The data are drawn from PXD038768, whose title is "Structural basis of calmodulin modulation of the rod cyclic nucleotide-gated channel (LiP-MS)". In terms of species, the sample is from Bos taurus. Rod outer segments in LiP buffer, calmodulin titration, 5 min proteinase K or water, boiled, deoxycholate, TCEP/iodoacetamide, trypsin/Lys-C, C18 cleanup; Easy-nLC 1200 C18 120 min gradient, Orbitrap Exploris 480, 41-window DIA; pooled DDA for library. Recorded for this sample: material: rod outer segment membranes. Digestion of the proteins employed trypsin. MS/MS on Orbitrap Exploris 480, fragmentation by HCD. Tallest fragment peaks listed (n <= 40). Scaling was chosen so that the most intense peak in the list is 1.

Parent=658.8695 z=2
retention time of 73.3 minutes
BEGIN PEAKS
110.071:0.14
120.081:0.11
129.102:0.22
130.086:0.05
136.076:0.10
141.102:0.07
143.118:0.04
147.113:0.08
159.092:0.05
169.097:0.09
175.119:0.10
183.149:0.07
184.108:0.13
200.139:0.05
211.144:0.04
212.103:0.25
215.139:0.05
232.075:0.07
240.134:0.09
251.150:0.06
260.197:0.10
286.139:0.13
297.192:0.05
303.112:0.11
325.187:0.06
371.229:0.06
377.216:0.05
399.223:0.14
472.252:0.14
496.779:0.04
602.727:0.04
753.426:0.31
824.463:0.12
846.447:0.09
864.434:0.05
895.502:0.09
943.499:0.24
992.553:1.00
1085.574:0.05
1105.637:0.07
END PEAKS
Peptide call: [Carbamidomethyl]-GPLPAAPLAAPER
Probability correct: 0.70
Competing matches: none
Precursor neutral mass: 1315.724 Da
Annotation: 141.102 -> int(PA-CO); 169.097 -> int(PA); 175.119 -> y1; 183.149 -> int(PL-CO); 184.108 -> a2; 211.144 -> int(PL); 212.103 -> b2; 240.134 -> int(PAA); 297.192 -> a3; 325.187 -> b3; 377.216 -> y7++; 472.252 -> y4; 496.779 -> y10++; 753.426 -> y7; 824.463 -> y8; 895.502 -> y9; 992.553 -> y10; 1105.637 -> y11